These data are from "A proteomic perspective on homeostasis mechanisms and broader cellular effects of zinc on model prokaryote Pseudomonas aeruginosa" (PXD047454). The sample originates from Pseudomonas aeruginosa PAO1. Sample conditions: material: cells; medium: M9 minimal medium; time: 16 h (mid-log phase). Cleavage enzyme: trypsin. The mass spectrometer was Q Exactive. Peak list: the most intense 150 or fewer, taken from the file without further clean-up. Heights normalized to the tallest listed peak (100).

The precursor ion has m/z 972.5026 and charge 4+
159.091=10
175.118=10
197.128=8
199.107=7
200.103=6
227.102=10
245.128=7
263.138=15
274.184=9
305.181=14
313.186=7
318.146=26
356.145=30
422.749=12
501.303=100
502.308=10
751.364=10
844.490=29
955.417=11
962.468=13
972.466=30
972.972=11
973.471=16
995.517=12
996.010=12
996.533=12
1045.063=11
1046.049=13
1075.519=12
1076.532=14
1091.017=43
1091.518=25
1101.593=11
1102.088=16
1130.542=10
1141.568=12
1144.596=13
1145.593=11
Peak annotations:
| m/z | ion |
|---|---|
| 305.181 | y3 |
| 501.303 | y5 |
| 844.490 | y8 |
| 422.749 | y8++ |
| 1144.596 | y12 |
| 995.517 | b19++ |
| 1045.063 | b20++ |
| 1101.593 | b21++ |
| 751.364 | b7-NH3 |
| 962.468 | b9-H2O |
| 197.128 | internal VP |
| 199.107 | internal PE-CO |
| 227.102 | internal PE |
| 245.128 | internal PF |
| 313.186 | internal GLAA |
| 356.145 | internal PEE |
| 159.091 | immonium W |
| 502.308 | y5 isotope |
| 996.010 | b19++ isotope |
| 1102.088 | b21++ isotope |
| 1145.593 | y12 isotope |
Sequence: IDKPEANPDNIKNGLAALDVIPEEWGGDAPFVPVSAK
Conf.: tentative